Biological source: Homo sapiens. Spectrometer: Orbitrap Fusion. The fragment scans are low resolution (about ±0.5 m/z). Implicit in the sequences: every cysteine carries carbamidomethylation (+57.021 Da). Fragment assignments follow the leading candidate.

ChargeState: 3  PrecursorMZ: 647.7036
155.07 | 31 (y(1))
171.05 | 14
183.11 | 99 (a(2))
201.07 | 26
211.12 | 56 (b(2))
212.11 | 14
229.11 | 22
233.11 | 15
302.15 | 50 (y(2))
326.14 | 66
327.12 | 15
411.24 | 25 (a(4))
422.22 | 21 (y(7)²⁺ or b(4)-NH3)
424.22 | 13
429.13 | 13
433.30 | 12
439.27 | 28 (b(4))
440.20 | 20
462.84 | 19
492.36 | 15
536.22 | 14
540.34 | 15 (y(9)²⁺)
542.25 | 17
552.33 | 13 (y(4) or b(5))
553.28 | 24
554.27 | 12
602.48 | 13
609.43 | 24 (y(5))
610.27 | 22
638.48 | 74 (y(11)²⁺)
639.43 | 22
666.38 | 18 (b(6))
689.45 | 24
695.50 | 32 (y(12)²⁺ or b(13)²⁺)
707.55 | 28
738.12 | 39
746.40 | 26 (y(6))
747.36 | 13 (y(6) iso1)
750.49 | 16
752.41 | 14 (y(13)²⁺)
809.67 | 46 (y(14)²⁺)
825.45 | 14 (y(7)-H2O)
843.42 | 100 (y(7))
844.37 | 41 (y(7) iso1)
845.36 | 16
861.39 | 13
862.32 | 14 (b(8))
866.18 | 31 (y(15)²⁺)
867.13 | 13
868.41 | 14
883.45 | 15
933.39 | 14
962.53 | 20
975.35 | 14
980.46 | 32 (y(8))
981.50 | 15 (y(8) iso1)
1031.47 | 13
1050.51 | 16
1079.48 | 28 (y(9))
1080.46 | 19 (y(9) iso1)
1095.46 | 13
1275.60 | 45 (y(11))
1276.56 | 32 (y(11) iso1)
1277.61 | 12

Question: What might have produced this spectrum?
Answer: LPLDINPVVHPHGHIFK(+8)
Confidence in the match: 0.99

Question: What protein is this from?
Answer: Tubulin--tyrosine ligase-like protein 12 (TTLL12, Q14166), residues 290 to 306.

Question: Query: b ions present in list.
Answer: b2, b4, b6 and b8.